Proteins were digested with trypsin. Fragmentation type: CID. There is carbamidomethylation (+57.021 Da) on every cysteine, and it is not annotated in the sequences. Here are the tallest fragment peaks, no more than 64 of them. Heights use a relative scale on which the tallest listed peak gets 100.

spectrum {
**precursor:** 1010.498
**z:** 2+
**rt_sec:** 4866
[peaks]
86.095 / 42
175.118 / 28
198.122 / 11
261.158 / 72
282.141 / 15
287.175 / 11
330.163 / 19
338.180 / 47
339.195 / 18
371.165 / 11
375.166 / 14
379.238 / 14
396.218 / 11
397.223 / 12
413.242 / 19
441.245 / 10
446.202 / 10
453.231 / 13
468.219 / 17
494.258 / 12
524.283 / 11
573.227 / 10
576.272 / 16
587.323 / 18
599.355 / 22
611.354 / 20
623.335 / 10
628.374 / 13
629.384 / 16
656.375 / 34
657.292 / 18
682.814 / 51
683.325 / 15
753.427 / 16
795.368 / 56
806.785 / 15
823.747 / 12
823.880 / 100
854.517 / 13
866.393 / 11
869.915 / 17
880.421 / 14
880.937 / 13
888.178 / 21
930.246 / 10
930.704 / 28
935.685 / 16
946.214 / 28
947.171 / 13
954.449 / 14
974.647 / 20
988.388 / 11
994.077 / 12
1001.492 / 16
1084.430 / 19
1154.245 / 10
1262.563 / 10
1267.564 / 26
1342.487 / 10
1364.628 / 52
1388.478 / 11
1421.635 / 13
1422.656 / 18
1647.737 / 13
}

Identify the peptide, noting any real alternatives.
LFIGPAGPPCPPYESVYR
Conf.: highly likely
Other candidates: nothing close

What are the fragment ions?
ion	m/z
Imm-L/I	86.095
y1+	175.118
b2+	261.158
y2+	338.180
y4+	524.283
b6+	599.355
a7+	628.374
b7+	656.375
y11++	682.814
b8+	753.427
y14++	795.368
y15++	823.880
y16++	880.421
p-H2O++	1001.492
y10+	1267.564
y11+	1364.628
y12+	1421.635

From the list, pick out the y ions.
y1, y2, y4, y10, y11, y12, y14, y15 and y16.

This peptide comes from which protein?
Cytoplasmic chaperone TorD family protein (torD, I3R6P1), residues 83 to 100.

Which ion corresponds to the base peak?
The peak at m/z 823.880 is y15++: the last 15 residues (GPAGPPCPPYESVYR), charge 2+.

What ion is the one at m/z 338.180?
m/z 338.180, ion y2+, the last 2 residues (YR), charge 1+.